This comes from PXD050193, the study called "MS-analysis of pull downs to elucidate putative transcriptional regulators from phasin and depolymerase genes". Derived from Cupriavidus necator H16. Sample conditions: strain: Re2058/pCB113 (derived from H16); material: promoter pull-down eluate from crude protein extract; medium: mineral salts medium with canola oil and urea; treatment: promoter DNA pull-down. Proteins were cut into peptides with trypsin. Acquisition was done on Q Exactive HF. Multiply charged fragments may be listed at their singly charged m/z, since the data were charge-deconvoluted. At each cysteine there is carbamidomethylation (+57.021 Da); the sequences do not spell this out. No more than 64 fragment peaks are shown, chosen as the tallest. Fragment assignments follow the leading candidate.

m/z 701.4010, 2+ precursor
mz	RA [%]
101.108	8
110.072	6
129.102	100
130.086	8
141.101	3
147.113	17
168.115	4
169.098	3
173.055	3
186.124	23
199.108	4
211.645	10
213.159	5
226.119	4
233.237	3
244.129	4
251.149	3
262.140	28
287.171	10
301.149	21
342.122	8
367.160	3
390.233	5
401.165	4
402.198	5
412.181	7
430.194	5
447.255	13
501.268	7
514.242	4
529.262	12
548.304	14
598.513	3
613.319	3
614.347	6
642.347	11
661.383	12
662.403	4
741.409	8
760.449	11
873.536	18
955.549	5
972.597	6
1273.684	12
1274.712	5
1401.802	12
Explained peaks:
147.113: y1 +K
262.140: y2 +D
390.233: y3 +K
447.255: y4 +G
548.304: y5 +T
661.383: y6 +L
760.449: y7 +V
873.536: y8 +I
972.597: y9 +V
1273.684: y12 +GDE
186.124: b2 +KG
301.149: b3 +D
430.194: b4 +E
529.262: b5 +V
642.347: b6 +I
741.409: b7 +V
955.549: b9 +LT
129.102: y1-H2O
130.086: y1-NH3
244.129: y2-H2O
168.115: b2-H2O
169.098: b2-NH3
412.181: b4-H2O
101.108: a1
402.198: a4
501.268: a5
614.347: a6
173.055: GD internal
213.159: VI internal
287.171: TGK internal
401.165: GDEV internal
ID: KGDEVIVLTGKDK (99%)
Elemental formula: C61H108N16O21
Calculated mass: 1400.7875 Da
Mass error: -0.0 ppm
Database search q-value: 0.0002
Protein: Large ribosomal subunit protein uL24 (rplX, Q0K630)
Location: 6-18
Taxon: Cupriavidus necator
Measured neutral mass: 1400.787 Da